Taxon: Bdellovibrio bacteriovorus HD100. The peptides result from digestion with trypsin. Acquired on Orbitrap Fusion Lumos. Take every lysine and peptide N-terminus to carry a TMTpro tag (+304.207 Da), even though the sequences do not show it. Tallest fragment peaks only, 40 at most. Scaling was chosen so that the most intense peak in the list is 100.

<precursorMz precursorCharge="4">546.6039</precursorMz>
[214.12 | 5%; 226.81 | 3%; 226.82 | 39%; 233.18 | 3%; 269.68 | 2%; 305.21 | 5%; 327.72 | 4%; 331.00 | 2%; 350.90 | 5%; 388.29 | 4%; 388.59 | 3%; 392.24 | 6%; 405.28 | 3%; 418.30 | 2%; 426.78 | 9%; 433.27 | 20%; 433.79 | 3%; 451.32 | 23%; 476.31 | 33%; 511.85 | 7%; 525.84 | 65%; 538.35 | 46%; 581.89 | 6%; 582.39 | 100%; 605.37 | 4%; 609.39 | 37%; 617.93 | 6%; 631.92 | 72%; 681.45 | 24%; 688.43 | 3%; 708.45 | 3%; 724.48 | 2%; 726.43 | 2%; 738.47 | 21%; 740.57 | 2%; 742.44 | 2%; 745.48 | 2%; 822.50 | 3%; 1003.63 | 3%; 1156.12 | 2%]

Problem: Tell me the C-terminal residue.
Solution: That is lysine (K).

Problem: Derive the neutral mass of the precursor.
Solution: 2182.386 Da. Working: subtract the proton mass 1.00728 from the m/z, then multiply by 4.

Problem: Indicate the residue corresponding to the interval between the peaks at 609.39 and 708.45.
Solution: The interval measures 99.06 and matches valine (V), residue mass 99.07.

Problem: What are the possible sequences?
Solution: DKVVLVVNVASK (prob. 99%)

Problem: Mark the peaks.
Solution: 582.39 b5^2+, 631.92 b6^2+, 525.84 b4^2+, 538.35 y2, 609.39 y3, 476.31 b3^2+, 681.45 b7^2+, 451.32 y1, 738.47 b8^2+, 426.78 b2^2+, 305.21 whole tag, 214.12 VN internal, 822.50 y5, 708.45 y4, 269.68 y2^2+